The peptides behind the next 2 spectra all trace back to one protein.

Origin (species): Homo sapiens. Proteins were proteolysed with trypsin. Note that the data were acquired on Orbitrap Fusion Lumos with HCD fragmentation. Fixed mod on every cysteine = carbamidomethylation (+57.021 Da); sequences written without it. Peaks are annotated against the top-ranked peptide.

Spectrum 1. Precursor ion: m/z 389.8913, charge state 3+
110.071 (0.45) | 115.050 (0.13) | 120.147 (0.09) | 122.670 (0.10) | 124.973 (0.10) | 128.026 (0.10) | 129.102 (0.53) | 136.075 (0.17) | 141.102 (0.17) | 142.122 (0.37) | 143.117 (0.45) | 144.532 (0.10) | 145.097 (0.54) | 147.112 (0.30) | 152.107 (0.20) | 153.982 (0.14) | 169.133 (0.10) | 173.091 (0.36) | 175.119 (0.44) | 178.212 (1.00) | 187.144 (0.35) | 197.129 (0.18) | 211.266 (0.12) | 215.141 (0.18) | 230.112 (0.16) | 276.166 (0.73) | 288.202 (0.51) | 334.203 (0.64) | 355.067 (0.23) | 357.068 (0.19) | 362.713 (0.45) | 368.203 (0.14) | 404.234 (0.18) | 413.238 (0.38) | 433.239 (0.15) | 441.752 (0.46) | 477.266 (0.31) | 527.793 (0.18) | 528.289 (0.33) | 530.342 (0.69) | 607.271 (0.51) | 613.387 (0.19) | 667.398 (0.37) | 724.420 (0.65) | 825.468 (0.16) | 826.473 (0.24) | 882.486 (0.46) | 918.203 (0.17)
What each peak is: y1 175.119 | y2 288.202 | y3 530.342 | y4 667.398 | y4++ 334.203 | y5 724.420 | y5++ 362.713 | y6 825.468 | y6++ 413.238 | y7 882.486 | y7++ 441.752 | y8++ 477.266 | y9++ 527.793 | b2 215.141 | y6-H2O++ 404.234 | y7-NH3++ 433.239 | b2-H2O 197.129 | a2 187.144 | int TA-CO 145.097 | int TA 173.091 | int TAG 230.112 | imm. H 110.071
Best candidate: LTAGTGHK(+114.04)LR [99%]

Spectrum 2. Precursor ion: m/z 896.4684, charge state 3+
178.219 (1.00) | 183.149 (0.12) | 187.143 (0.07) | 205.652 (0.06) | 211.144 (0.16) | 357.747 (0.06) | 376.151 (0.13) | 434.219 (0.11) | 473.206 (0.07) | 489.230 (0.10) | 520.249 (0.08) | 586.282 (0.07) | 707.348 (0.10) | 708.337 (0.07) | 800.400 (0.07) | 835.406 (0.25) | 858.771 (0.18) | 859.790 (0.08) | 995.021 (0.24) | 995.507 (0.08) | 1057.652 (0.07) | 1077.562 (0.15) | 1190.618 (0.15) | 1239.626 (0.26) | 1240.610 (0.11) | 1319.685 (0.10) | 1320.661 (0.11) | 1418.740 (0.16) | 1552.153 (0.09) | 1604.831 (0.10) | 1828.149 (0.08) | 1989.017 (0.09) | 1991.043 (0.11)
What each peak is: y3 434.219 | y6 707.348 | y7 835.406 | y8 1077.562 | y9 1190.618 | y10 1319.685 | y11 1418.740 | y13 1604.831 | y17 1989.017 | y17++ 995.021 | y22+++ 858.771 | b2 211.144 | b5 586.282 | a2 183.149 | int PYD 376.151 | int PYDI 489.230
Best candidate: LPPYDIPGMVSVVELK(+114.04)QSSVMQR [99%]

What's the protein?
Nuclear pore complex protein Nup160 (NUP160, Q12769).

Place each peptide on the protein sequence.
LPPYDIPGMVSVVELKQSSVMQR (243-265), LTAGTGHKLR (336-345).

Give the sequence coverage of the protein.
The peptides include 33 of the 1436 residues of the protein (2%).